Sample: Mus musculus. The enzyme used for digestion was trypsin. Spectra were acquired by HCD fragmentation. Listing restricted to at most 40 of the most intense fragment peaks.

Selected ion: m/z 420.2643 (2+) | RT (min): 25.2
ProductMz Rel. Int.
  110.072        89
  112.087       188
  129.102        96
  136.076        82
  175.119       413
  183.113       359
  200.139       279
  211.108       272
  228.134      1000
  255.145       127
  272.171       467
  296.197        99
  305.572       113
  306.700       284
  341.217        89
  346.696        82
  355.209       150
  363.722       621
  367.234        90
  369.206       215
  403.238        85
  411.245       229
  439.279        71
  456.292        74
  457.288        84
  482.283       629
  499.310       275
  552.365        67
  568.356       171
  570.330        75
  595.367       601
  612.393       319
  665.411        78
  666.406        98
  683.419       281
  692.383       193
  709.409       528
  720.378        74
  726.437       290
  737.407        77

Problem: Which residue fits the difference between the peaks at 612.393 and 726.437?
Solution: The distance between the peaks is 114.044, which fits the residue mass of asparagine (N), 114.043.

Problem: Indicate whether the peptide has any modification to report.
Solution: No, none to report.

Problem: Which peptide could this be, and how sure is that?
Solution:
* LNLARPR (prob. 99%)

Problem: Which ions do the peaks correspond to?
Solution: 112.09 Imm-R-NH3 | 175.12 y1 | 200.14 a2 | 211.11 b2-NH3 | 228.13 b2 | 255.15 y2-NH3 | 272.17 y2 | 306.70 y5(2+) | 341.22 b3 | 355.21 y6-NH3(2+) | 363.72 y6(2+) | 411.25 y3-NH3 | 482.28 y4-NH3 | 499.31 y4 | 568.36 b5 | 595.37 y5-NH3 | 612.39 y5 | 665.41 b6 | 709.41 y6-NH3 | 726.44 y6

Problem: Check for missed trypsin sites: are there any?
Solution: The peptide contains none.

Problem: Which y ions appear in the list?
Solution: y1, y2, y4, y5 and y6.